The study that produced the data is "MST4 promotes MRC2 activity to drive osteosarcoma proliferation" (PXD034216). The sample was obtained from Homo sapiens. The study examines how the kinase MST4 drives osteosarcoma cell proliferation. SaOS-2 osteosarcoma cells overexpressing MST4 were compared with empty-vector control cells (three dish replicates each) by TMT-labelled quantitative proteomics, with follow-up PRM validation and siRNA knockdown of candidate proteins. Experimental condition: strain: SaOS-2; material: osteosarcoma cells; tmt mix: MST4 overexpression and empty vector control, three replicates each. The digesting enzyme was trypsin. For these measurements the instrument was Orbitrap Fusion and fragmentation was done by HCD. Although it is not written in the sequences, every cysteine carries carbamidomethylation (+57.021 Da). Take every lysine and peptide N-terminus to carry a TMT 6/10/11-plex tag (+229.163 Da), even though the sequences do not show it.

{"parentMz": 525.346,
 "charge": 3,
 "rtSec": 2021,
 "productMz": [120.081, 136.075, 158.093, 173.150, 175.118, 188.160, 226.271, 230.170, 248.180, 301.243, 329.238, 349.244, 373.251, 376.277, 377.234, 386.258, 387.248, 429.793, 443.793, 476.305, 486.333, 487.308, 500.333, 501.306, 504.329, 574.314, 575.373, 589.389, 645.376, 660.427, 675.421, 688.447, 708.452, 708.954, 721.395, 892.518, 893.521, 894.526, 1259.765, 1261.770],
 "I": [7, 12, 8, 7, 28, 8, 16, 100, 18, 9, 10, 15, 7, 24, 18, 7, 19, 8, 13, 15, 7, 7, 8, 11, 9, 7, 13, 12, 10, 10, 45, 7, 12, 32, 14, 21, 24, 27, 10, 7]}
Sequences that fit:
1. GKELLAQK: 99%
Molecular formula: C63[13C]12H131N14[15N]3O18 | Monoisotopic mass: 1573.0172 Da | Cleavages seen: 5 of 7 | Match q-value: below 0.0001 | Protein match: BAR/IMD domain-containing adapter protein 2 (BAIAP2, Q9UQB8) | Species: Homo sapiens | Neutral mass: 1573.016 Da | Residues the ladder does not order: G1-E3
Fragment matches: y1 (376.277), y2 (504.329), y3 (575.373), y4 (688.447), b3++ (387.248), b4++ (443.793), b5++ (500.333), y2-NH3 (487.308), whole tag (230.170)